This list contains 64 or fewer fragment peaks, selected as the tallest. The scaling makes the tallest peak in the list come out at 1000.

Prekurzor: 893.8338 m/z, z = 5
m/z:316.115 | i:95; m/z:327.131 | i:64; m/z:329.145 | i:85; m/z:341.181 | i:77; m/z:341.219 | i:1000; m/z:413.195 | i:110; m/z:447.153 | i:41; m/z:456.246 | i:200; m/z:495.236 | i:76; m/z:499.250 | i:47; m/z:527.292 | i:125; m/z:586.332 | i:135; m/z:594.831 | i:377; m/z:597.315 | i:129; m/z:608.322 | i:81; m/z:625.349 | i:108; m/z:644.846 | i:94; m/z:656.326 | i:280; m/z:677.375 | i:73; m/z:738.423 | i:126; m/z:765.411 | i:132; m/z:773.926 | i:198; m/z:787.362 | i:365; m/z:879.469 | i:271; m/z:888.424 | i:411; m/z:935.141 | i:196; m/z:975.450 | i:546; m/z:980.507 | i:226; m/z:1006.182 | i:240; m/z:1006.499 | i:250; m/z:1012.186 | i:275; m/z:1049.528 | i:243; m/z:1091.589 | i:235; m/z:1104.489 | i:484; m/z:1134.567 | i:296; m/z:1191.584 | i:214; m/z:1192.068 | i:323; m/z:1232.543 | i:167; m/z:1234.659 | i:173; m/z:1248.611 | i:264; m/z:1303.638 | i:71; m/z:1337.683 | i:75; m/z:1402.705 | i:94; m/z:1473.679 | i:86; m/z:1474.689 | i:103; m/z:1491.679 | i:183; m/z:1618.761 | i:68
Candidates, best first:
1) QFHVLLSTIHELQQTLENDDKLSEVDEAQESTMEADPKP - 0.90
Chemical formula: C191H302N50O71S
Theoretical neutral mass: 4464.1279 Da
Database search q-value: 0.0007
Protein's organism: Mus musculus
Measured neutral mass: 4464.133 Da
Order not fixed by the main ion series: Q1-H3, V4-L5, S7-Q13, Q14-A28, P37-P39
Identified fragments: 316.115 [internal DEA] | 329.145 [internal EAQ] | 341.181 [internal DPK] | 341.219 [y3] | 413.195 [b3] | 447.153 [internal MEAD] | 456.246 [y4] | 495.236 [b4-NH3] | 499.250 [internal ELQQ] | 527.292 [y5] | 608.322 [b5-NH3] | 625.349 [b5] | 644.846 [b11-NH3++] | 656.326 [y6] | 738.423 [b6] | 765.411 [b13-NH3++] | 773.926 [b13++] | 787.362 [y7] | 879.469 [b15-H2O++] | 888.424 [y8] | 975.450 [y9] | 1104.489 [y10] | 1232.543 [y11]

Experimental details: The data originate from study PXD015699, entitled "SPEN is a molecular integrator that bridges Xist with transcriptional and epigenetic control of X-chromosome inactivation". Species of origin: Mus musculus. Experimental condition: material: nuclear extract; extract: GFP-trap immunoprecipitate. The peptides result from digestion with trypsin. Instrument used: Q Exactive HF-X. Fragmentation used: HCD.